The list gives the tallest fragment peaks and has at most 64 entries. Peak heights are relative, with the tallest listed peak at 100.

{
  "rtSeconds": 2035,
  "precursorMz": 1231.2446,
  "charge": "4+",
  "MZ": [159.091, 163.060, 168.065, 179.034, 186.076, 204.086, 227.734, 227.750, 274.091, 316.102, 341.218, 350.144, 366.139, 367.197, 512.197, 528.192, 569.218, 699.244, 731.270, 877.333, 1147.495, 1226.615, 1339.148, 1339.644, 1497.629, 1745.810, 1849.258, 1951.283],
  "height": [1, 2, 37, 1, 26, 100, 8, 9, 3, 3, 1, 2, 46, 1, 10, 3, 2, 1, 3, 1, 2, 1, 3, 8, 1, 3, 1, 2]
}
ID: unidentified
Measured neutral mass: 4920.949 Da

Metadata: Cleaved with trypsin. The data were collected using HCD fragmentation.